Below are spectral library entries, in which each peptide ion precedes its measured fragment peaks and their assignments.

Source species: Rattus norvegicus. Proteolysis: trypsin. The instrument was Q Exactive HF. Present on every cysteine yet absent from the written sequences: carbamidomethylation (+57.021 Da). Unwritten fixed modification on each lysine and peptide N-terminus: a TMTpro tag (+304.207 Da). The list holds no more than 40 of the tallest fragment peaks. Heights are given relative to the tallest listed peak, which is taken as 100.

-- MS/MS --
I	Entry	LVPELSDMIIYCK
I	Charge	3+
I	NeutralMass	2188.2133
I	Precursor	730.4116
|m/e|norm. int.|annotation|
|-----|-----|-----|
|136.076|11|Y immonium|
|181.097|3||
|199.108|2|internal PE-CO|
|199.180|2||
|227.103|7|internal PE|
|230.170|4||
|249.160|4||
|298.140|5|internal LSD-H2O|
|305.214|4|whole tag|
|316.150|4|internal LSD|
|334.106|2|internal SDM|
|340.187|5|internal PEL|
|388.288|2||
|390.303|2|a1+|
|409.208|4||
|418.298|15|b1+|
|451.320|29|y1+|
|489.372|3|a2+|
|516.364|3||
|517.367|100|b2+|
|524.235|19||
|542.245|23|internal PELSD|
|611.350|59|y2+|
|614.419|4|b3+|
|673.286|2|internal PELSDM|
|715.467|2|a4+|
|742.459|2||
|743.462|90|b4+|
|774.413|69|y3+|
|828.551|2|a5+|
|856.546|32|b5+|
|887.497|32|y4+|
|925.567|9|b6-H2O+|
|943.578|9|b6+|
|1000.582|5|y5+|
|1040.595|8|b7-H2O+|
|1058.605|69|b7+|
|1161.650|3|a8+|
|1189.645|28|b8+|
|1302.731|7|b9+|
Conf.: very high